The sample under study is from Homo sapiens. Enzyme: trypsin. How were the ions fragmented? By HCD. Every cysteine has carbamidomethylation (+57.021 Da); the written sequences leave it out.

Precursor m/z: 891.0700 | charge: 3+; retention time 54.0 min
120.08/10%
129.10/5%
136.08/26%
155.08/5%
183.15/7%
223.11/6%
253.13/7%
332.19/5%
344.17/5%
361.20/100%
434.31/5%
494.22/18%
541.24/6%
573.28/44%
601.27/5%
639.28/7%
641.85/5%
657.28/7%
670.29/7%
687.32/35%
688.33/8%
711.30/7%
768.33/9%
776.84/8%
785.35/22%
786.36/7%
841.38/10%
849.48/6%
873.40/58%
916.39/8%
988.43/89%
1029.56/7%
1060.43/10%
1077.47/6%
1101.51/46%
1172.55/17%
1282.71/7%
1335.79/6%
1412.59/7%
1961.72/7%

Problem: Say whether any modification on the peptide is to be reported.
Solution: Modifications to report: none.

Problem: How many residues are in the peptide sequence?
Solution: 22 residues.

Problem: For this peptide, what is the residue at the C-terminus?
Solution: R, arginine.

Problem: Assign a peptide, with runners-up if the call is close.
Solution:
1. YSDKYQMSGPIDNAIDWNPDWR: 99%

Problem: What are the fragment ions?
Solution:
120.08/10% [?]
129.10/5% [?]
136.08/26% [immonium Y]
155.08/5% [int GP]
183.15/7% [?]
223.11/6% [a2]
253.13/7% [?]
332.19/5% [?]
344.17/5% [y5^2+]
361.20/100% [y2]
434.31/5% [?]
494.22/18% [b4]
541.24/6% [?]
573.28/44% [y4]
601.27/5% [?]
639.28/7% [b5-H2O]
641.85/5% [?]
657.28/7% [b5]
670.29/7% [y5-NH3]
687.32/35% [y5]
688.33/8% [?]
711.30/7% [?]
768.33/9% [b6-NH3]
776.84/8% [b14-H2O^2+]
785.35/22% [b6]
786.36/7% [?]
841.38/10% [?]
849.48/6% [?]
873.40/58% [y6]
916.39/8% [b7]
988.43/89% [y7]
1029.56/7% [?]
1060.43/10% [b9]
1077.47/6% [?]
1101.51/46% [y8]
1172.55/17% [y9]
1282.71/7% [?]
1335.79/6% [?]
1412.59/7% [?]
1961.72/7% [?]